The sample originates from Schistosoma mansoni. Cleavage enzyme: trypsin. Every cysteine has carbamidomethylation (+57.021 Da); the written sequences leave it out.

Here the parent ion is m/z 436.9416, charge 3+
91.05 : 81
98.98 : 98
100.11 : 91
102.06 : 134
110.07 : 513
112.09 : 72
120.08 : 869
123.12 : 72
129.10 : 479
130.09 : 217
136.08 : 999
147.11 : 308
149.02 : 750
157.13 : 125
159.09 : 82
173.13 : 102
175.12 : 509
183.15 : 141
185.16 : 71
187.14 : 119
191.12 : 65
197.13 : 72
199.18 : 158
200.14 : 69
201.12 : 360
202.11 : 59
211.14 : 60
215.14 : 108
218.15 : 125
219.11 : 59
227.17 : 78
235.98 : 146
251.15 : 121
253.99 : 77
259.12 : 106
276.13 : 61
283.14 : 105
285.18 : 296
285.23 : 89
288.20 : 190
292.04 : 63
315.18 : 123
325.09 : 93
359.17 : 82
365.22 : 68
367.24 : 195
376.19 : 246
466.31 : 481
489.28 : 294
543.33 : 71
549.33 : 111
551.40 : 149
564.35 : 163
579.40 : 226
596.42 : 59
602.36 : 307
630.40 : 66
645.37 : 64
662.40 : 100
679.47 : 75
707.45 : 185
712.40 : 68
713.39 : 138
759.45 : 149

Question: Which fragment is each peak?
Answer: y1 175.12; y3 376.19; y4 489.28; y5 602.36; b3 367.24; b4 466.31; b5 579.40; b6 707.45; y3-NH3 359.17; y6-H2O 712.40; y6-NH3 713.39; a5 551.40; R-NH3 immonium 112.09

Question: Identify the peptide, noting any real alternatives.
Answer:
- RPLVLQLINSR (prob. 0.99)